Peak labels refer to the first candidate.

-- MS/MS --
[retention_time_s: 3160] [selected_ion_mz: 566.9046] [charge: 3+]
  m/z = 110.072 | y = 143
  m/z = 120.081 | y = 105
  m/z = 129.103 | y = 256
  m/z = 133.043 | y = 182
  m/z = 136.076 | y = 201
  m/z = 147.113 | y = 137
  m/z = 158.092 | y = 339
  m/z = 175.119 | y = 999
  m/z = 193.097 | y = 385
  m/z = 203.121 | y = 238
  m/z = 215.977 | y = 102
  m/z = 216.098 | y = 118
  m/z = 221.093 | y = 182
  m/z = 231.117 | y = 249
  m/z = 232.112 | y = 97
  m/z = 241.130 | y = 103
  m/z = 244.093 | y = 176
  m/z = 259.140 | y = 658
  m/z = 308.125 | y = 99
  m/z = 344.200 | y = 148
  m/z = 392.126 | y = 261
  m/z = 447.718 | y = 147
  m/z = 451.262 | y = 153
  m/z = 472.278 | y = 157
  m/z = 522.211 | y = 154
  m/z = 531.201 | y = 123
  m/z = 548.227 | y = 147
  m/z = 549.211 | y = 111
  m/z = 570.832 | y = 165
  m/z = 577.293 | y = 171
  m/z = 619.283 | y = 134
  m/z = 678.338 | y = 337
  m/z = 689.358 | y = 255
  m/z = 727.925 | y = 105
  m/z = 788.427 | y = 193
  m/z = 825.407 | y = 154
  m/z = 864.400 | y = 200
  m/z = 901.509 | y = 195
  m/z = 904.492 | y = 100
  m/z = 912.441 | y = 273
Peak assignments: 175.119 y1, 864.400 y6, 619.283 y9(2+), 158.092 y1-17, 133.043 a1, 110.072 imm H, 136.076 imm Y
Proposed sequence: C[Carbamidomethyl]DSVC[Carbamidomethyl]VNPYHYER [90%]
Elemental formula: C71H103N21O24S2; Mass error: -0.4 ppm; Matched intensity: 26%; Cleavages seen: 3 of 12; Source protein: Mothers against decapentaplegic homolog 4 (Smad4, P97471); Position in protein: 123-135; Organism: Mus musculus; Residues whose order the peaks leave open: C1-V4, C5-N7, P8-E12
Probably mixed in: GYSFTTTAER, charge 2, m/z 566.76; its peaks: 221.093 b2, 308.125 b3, 577.293 y5, 678.338 y6, 825.407 y7, 912.441 y8

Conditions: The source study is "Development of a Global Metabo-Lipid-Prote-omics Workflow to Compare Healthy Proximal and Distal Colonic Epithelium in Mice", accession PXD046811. The analysed material came from Mus musculus. Sample conditions: genotype: wild type; health: healthy. Cleaved with trypsin. Recorded with HCD fragmentation (instrument: Q Exactive HF-X).